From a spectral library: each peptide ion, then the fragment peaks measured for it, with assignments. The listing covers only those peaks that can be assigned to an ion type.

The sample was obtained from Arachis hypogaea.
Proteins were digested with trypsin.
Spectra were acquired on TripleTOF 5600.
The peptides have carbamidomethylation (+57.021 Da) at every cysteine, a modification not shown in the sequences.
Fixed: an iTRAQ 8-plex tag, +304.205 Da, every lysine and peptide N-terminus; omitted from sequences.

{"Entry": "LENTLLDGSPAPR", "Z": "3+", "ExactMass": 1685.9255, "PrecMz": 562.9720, "mz_values": [175.123, 255.146, 305.210, 343.203, 390.304, 418.296, 423.235, 440.259, 527.297, 547.339, 566.309, 584.313, 633.360, 635.329, 661.375, 682.319, 699.329, 734.423, 744.419, 762.424, 812.412, 857.502, 875.504, 925.492, 970.623], "intensity_values": [34, 79, 52, 16, 14, 100, 18, 75, 19, 69, 29, 97, 18, 23, 57, 15, 45, 23, 16, 23, 75, 15, 21, 18, 25], "ann": ["y1+", "y2-NH3+", "intact tag", "y3+", "a1+", "b1+", "y4-NH3+", "y4+", "y5+", "b2+", "y6-H2O+", "y6+", "a3+", "y12++", "b3+", "y7-NH3+", "y7+", "a4+", "b4-H2O+", "b4+", "y8+", "b5-H2O+", "b5+", "y9+", "b6-H2O+"]}
Posterior probability: 99%

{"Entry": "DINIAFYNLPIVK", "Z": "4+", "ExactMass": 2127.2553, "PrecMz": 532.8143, "mz_values": [136.074, 305.205, 420.232, 425.177, 451.313, 505.329, 550.391, 619.369, 647.356, 663.473, 743.421, 760.428, 760.511, 814.453, 831.487, 961.505, 978.573, 1113.610, 1141.619, 1255.646], "intensity_values": [42, 6, 100, 11, 37, 6, 39, 23, 65, 7, 4, 11, 12, 6, 24, 2, 3, 2, 2, 3], "ann": ["Y immonium", "intact tag", "b1+", "int. FYN", "y1+", "a2+", "y2+", "a3+", "b3+", "y3+", "b4-NH3+", "b4+", "y4+", "b5-NH3+", "b5+", "b6-NH3+", "b6+", "a7+", "b7+", "b8+"]}
Posterior probability: 99%

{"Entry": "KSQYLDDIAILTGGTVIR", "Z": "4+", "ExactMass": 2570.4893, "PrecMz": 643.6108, "mz_values": [136.073, 175.116, 305.207, 404.278, 468.279, 558.333, 602.360, 606.370, 703.402, 729.906, 798.457, 816.497, 929.573, 1343.768, 1458.756, 1571.858, 1642.926], "intensity_values": [100, 43, 47, 26, 19, 20, 47, 12, 40, 59, 11, 24, 12, 22, 33, 21, 35], "ann": ["Y immonium", "y1+", "intact tag", "b2-NH3++", "b3-NH3++", "b4++", "y6+", "b5-NH3++", "y7+", "b7++", "y8-H2O+", "y8+", "y9+", "b6+", "b7+", "b8+", "b9+"]}
Posterior probability: 99%

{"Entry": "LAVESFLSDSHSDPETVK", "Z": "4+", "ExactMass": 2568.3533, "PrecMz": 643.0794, "mz_values": [110.073, 305.215, 418.291, 427.152, 451.315, 489.330, 531.299, 540.261, 550.379, 588.420, 652.358, 780.485, 786.469, 804.471, 877.507, 951.523, 1001.500, 1064.629, 1067.530], "intensity_values": [19, 24, 21, 14, 100, 72, 10, 12, 14, 11, 13, 8, 25, 9, 18, 14, 8, 13, 16], "ann": ["H immonium", "intact tag", "b1+", "int. SDSH", "y1+", "b2+", "y7-H2O++", "y12+++", "y2+", "b3+", "y9++", "y4+", "b5-H2O+", "b5+", "y5+", "b6+", "b16-H2O++", "b7+", "y17-H2O++"]}
Posterior probability: 99%

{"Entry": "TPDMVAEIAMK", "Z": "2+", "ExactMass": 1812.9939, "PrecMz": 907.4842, "mz_values": [305.214, 344.131, 378.258, 406.255, 451.315, 485.291, 582.359, 618.320, 653.380, 749.376, 766.463, 848.464, 895.532, 898.506, 898.995, 919.490, 966.567, 1048.524, 1048.553, 1065.590, 1143.586, 1161.635, 1196.648, 1214.663, 1232.640, 1294.642, 1408.760], "intensity_values": [34, 14, 19, 73, 68, 16, 31, 26, 31, 26, 29, 40, 11, 48, 26, 32, 48, 24, 16, 21, 12, 16, 22, 15, 36, 13, 100], "ann": ["intact tag", "int. PDM", "a1+", "b1+", "y1+", "b2-H2O+", "y2+", "b3+", "y3+", "b4+", "y4+", "b5+", "y5+", "p-H2O++", "p-NH3++", "b6+", "y6+", "b7+", "y7-NH3+", "y7+", "b8-H2O+", "b8+", "y8+", "b9-H2O+", "b9+", "y9-NH3+", "y10+"]}
Posterior probability: 99%